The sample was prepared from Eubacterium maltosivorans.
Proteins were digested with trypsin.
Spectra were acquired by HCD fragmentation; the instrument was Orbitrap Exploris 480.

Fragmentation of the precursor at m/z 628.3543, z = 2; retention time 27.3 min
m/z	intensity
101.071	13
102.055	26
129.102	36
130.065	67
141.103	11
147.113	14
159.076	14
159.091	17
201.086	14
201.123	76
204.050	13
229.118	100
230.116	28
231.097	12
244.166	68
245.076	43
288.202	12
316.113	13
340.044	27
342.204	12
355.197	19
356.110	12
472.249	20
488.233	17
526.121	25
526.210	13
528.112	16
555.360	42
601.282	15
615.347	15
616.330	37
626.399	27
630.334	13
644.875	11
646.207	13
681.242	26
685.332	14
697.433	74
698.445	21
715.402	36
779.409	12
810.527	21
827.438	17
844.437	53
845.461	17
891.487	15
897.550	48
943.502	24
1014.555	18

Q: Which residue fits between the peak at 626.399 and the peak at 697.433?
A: The separation is 71.034, consistent with alanine (A) at residue mass 71.037.

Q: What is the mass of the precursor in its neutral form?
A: M = (m/z − 1.00728) × 2 = 1254.694 Da.

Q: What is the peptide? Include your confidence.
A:
#1 SAAESLAAPLLGR | 99%

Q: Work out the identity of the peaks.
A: 555.360 is y5+ | 626.399 is y6+ +A | 697.433 is y7+ +A | 810.527 is y8+ +L | 897.550 is y9+ +S | 159.076 is b2+ +SA | 230.116 is b3+ +A | 102.055 is immonium E

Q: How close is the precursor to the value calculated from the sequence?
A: With a calculated m/z of 628.3539, the error comes to +0.7 ppm.